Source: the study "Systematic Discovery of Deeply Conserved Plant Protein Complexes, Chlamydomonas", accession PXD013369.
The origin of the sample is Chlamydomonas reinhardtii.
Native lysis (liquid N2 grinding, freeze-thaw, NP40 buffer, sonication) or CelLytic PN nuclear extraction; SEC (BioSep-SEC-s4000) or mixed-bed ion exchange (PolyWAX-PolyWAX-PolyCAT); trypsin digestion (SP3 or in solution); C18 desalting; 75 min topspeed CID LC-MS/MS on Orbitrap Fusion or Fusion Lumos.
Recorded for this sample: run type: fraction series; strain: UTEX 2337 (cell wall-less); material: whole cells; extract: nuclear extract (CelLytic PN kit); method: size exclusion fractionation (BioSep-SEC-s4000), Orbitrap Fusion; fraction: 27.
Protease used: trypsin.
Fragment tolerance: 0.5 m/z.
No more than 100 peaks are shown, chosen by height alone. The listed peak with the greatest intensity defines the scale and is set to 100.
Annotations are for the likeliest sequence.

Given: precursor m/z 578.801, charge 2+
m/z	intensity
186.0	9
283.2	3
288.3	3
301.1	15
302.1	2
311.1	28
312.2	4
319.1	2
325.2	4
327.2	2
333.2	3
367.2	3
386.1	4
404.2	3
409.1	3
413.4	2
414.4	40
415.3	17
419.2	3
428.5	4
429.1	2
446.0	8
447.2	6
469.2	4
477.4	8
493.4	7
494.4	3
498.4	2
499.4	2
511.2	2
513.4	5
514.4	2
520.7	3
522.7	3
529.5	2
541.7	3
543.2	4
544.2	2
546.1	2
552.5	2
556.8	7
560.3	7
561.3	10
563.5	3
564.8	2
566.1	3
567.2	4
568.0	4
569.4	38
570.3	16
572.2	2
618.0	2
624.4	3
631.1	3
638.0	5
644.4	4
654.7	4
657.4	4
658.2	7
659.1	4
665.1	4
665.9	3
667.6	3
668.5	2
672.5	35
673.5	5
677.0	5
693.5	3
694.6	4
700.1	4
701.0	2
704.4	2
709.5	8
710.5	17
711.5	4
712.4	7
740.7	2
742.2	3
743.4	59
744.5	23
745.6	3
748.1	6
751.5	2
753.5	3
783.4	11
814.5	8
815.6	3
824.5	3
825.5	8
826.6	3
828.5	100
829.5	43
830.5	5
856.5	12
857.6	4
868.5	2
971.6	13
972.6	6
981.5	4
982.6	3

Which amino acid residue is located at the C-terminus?
The residue is arginine (R).

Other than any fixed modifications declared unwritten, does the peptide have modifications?
No, none to report.

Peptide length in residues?
It contains 11 residues.

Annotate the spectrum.
186.0 [b2], 283.2 [b3-H2O], 301.1 [b3], 333.2 [y3], 404.2 [y4], 414.4 [b4], 511.2 [b5], 569.4 [precursor-H2O++], 624.4 [b6], 743.4 [y7], 744.5 [y7 isotope], 753.5 [b7], 824.5 [b8], 856.5 [y8], 857.6 [y8 isotope], 971.6 [y9], 972.6 [y9 isotope]

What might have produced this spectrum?
NADLPLEAGTR
Confidence: high